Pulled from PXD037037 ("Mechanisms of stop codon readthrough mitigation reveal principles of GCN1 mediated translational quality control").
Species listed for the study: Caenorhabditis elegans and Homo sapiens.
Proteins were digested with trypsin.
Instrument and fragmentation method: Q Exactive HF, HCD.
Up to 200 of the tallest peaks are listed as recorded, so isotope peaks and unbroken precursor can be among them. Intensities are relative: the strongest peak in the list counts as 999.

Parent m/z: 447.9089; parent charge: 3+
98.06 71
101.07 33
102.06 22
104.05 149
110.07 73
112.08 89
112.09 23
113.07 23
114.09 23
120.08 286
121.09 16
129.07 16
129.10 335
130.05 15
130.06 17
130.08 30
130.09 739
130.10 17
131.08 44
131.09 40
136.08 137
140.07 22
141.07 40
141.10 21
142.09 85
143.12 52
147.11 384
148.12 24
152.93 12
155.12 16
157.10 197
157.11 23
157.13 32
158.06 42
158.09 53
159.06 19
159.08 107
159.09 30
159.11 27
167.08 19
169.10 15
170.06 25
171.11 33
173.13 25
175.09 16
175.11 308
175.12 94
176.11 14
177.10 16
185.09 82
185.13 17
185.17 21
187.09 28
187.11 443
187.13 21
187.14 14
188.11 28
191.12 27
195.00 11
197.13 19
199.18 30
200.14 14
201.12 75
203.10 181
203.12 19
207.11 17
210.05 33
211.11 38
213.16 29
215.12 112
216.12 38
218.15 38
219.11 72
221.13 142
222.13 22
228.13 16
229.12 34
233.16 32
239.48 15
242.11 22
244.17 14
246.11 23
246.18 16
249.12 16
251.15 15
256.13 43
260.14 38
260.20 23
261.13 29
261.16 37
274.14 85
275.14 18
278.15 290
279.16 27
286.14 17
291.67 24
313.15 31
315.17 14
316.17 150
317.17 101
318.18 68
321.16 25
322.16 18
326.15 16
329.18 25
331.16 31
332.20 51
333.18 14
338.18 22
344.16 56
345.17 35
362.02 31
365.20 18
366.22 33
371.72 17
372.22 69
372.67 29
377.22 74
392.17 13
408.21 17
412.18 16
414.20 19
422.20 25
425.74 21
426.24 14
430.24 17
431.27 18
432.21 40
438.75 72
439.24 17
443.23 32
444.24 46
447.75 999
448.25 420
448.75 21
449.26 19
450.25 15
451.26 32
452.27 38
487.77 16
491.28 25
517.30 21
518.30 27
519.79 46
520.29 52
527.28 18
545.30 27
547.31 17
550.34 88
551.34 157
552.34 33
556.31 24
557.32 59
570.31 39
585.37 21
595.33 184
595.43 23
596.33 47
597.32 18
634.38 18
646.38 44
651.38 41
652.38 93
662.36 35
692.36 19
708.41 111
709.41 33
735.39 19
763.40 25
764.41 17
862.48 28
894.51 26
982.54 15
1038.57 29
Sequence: TTTGSK[+58.0055]IFAVMK
Confidence: more likely than not, 75%
Runners-up: another sequence or form (less likely, 25%)
Matched peaks: y1-NH3 at 130.09 | y1 at 147.11 | y1-H2O at 129.10 | a2 at 175.11 | y2 at 278.15 | Imm-F at 120.08 | y5 at 595.33 | b2 at 203.10 | Imm-M at 104.05 | y6 at 708.41 | b2-H2O at 185.09 | y3 at 377.22 | FAV internal at 318.18 | y9 2+ isotope at 520.29 | IFA internal at 332.20 | y5 isotope at 596.33 | y9 2+ at 519.79 | y1-NH3 isotope at 131.09 | TGSK[+58.0055] internal at 432.21 | y10 2+ at 570.31 | y2-H2O at 260.14 | y6 isotope at 709.41 | GSK[+58.0055] internal at 331.16 | GSK[+58.0055]-H2O internal at 313.15 | y9 at 1038.57 | y2-NH3 at 261.13 | K[+58.0055]IFA internal at 518.30 | y2 isotope at 279.16 | y7 at 894.51 | y8 2+ at 491.28 | y1 isotope at 148.12 | TGS internal at 246.11 | IFAV internal at 431.27 | b3-H2O at 286.14 | Imm-F isotope at 121.09 | a2 isotope at 176.11